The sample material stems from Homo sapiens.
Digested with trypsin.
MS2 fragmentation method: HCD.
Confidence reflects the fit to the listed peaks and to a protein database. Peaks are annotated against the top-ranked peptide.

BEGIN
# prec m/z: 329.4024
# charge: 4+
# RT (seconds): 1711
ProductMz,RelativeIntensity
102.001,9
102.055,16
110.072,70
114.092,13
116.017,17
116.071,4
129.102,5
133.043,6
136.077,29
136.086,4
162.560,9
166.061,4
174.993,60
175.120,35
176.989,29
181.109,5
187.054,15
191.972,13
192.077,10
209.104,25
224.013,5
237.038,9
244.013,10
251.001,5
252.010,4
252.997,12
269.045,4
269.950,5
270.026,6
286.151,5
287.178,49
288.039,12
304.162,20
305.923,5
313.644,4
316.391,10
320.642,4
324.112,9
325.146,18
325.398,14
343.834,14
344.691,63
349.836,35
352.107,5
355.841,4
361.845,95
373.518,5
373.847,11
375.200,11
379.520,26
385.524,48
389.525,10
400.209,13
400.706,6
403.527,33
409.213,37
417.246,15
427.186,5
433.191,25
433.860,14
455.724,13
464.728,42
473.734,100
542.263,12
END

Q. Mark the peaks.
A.
y7++	473.734
y8+++	361.845
Imm-H	110.072
y5++	344.691
y4++	287.178
y9+++	385.524
y7-H2O++	464.728
y6++	409.213
y1	175.120
int. AH	209.104
y2	304.162
parent-NH3++++	325.146
Imm-E	102.055
y3	417.246
parent-NH3++++ M+1	325.398
y6-H2O++	400.209
y8++	542.263
a1	133.043
y2-H2O	286.151
int. AH-CO	181.109

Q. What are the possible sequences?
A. C(+57.02)AHEEDRLER (0.99)

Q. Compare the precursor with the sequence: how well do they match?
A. Compared with the calculated m/z (329.4018), the error amounts to +1.7 ppm.

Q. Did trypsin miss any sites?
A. 1 left uncut: after R7.